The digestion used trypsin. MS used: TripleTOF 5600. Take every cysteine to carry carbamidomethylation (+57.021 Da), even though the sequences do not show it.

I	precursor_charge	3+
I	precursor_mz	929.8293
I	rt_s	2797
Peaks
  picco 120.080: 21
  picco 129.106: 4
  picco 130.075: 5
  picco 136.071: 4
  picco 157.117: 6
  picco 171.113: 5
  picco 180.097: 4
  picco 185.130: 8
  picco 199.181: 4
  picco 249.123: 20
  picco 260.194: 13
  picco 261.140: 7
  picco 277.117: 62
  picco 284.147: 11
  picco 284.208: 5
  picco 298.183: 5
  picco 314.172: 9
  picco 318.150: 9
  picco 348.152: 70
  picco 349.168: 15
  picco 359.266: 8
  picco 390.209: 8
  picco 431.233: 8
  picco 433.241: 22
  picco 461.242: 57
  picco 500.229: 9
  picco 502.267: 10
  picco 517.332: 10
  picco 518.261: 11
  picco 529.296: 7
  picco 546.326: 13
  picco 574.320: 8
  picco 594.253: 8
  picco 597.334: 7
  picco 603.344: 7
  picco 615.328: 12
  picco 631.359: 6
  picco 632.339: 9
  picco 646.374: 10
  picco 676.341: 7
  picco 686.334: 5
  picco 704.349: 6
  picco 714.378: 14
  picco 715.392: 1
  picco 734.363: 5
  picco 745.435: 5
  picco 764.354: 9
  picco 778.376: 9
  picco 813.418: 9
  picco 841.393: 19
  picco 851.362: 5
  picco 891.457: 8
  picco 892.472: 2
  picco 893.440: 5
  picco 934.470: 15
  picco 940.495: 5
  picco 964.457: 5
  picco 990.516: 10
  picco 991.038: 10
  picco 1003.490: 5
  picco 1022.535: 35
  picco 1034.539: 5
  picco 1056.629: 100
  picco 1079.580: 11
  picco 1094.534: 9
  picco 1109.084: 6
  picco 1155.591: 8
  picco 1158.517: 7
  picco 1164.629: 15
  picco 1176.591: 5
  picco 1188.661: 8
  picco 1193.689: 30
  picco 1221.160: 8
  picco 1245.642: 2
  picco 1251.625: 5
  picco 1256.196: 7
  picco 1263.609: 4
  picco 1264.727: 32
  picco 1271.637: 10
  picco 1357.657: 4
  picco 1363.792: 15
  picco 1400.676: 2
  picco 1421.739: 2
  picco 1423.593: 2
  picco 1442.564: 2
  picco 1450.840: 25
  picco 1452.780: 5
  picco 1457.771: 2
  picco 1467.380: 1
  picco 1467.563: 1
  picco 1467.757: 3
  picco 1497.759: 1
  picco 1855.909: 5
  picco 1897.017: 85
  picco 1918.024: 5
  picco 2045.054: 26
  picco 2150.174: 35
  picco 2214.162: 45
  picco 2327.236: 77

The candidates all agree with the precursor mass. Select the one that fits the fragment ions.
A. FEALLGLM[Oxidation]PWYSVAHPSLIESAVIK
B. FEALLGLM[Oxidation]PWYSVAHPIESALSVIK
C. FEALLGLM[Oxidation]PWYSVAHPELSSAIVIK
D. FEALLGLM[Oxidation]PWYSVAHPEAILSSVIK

FEALLGLM[Oxidation]PWYSVAHPSLIESAVIK, choice A.

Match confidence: firm
Ions assigned: {"1056.629": "y10", "1897.017": "y17", "2327.236": "y21", "348.152": "b3", "277.117": "b2", "461.242": "b4", "2214.162": "y20", "1022.535": "y18 2+", "2150.174": "y20-CH4SO", "1264.727": "y12", "1193.689": "y11", "1450.840": "y14", "433.241": "a4", "120.080": "Imm-F", "249.123": "a2", "1363.792": "y13", "260.194": "y2", "546.326": "a5", "517.332": "y5", "646.374": "y6", "318.150": "GLM[Oxidation] internal", "314.172": "EAL internal", "574.320": "b5", "359.266": "y3", "891.457": "b8", "185.130": "AL internal", "431.233": "LGLM[Oxidation] internal", "1155.591": "y21-NH3 2+", "1256.196": "y23 2+", "940.495": "y17-NH3 2+", "171.113": "LG internal"}